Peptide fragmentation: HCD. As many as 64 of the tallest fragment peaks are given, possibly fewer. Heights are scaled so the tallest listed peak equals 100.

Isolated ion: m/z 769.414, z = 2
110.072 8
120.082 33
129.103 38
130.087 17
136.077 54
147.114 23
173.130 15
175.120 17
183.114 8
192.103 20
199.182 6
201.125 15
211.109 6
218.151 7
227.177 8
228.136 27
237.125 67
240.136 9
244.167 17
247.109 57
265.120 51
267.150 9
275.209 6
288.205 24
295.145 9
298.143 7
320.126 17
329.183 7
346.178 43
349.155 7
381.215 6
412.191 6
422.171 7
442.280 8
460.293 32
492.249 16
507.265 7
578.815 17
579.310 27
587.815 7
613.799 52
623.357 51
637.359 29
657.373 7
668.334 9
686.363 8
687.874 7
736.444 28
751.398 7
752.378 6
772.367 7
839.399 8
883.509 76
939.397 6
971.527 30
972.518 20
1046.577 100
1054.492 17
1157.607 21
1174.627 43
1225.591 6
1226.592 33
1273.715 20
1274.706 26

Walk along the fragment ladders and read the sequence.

A neutral mass of 1536.813 Da follows from the precursor at m/z 769.414 with charge 2+.

y series (read from the C-terminus; start 19.018, water plus a proton):
y1 147.114: +128.096 = K
y2 275.209: +128.095 = K
y4 460.293: +185.084 = a gap that may be A + N, or G + Q (this step gives no order)
y5 623.357: +163.064 = Y
y6 736.444: +113.087 = L/I
y7 883.509: +147.065 = F
y8 1046.577: +163.068 = Y
y9 1174.627: +128.050 = Q
y10 1273.715: +99.088 = V
Remainder from the last y ion to MH+: 264.11 = a gap that may be T + Y (this step gives no order)

b series from the N-terminal end, starting value H+ (1.007):
b2 265.120: +264.113 = a gap that may be T + Y (this step gives no order)
b4 492.249: +227.129 = a gap that may be A + R, or L/I + N, or Q + V (this step gives no order)

Sequence with mass gaps: (264.113 Da)VQYFLY(185.084 Da)KK. L stands for leucine or isoleucine, which have the same mass.

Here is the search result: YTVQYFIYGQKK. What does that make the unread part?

264.113 = YT (calculated 264.111)
185.084 = GQ (calculated 185.080)
Whole peptide: calculated 1536.798 Da, measured 1536.813.

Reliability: very strong
Fragment assignments: {"y1": 147.114, "y2": 275.209, "y4": 460.293, "y5": 623.357, "y6": 736.444, "y7": 883.509, "y8": 1046.577, "y9": 1174.627, "y9(2+)": 587.815, "y10": 1273.715, "y10(2+)": 637.359, "y11(2+)": 687.874, "b2": 265.120, "b4": 492.249, "y1-18": 129.103, "y1-17": 130.087, "y4-18": 442.280, "y9-17": 1157.607, "y9-17(2+)": 579.310, "b2-18": 247.109, "b3-18": 346.178, "a2": 237.125, "internal TV-28": 173.130, "internal TV-18": 183.114, "internal TV": 201.125, "internal VQ": 228.136, "internal TVQ": 329.183, "internal YGQ": 349.155, "imm(F)": 120.082, "imm(Y)": 136.077}